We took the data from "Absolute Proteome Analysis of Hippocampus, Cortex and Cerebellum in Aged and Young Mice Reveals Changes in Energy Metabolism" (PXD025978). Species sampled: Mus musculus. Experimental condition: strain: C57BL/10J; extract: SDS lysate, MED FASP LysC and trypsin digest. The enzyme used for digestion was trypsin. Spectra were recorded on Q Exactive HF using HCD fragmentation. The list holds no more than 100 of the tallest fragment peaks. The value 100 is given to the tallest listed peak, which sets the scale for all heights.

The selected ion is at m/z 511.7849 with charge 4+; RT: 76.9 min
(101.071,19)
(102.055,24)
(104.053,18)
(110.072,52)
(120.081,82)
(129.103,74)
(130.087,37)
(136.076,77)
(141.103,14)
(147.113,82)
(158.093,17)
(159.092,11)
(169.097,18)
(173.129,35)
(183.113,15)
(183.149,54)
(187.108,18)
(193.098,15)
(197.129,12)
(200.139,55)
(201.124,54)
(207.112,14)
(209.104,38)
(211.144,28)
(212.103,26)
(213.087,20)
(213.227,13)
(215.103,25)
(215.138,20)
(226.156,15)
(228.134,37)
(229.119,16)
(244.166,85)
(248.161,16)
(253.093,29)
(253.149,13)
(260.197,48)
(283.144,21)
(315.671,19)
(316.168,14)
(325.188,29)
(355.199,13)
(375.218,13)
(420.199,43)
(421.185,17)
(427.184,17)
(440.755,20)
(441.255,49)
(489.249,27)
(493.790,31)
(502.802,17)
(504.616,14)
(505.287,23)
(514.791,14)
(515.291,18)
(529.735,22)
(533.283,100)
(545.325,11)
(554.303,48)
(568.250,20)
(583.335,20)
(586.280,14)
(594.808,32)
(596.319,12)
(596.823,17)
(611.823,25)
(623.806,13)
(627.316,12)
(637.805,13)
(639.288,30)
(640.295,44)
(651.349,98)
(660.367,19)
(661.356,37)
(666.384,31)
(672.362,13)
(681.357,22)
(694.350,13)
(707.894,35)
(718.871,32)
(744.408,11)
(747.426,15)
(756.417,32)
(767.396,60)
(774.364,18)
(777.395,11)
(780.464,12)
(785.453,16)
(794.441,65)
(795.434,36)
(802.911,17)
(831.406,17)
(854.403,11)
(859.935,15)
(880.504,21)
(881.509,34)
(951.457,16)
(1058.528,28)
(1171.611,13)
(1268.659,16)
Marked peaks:
101.071  Imm-Q
102.055  Imm-E
110.072  Imm-H
129.103  y1-H2O
130.087  y1-NH3
147.113  y1
209.104  b2
226.156  y2-H2O
244.166  y2
315.671  b6^2
325.188  PNL internal
355.199  y3-NH3
420.199  b4
504.616  y13^3
505.287  a5
533.283  b5
594.808  y10^2
651.349  y11^2
707.894  y12^2
756.417  y13^2
Match: AHPNLPILIRECSEVQPK
Match confidence: high, 90%
Lower-ranked matches: nothing close
Mods: none
Elemental formula: C90H150N26O26S
Theoretical neutral mass: 2043.0935 Da
Share of listed intensity explained: 31%
Protein's organism: Mus musculus
Observed mass: 2043.110 Da
Stretches of unproven order: A1-H2, P3-N4, I9-Q16
Further peaks fit a co-eluting peptide: DHPAFAPLYFPTELHRK, charge 4, m/z 510.52; its peaks: b2 253.093, b4 421.185, b5 568.250, b6 639.288, y7 880.504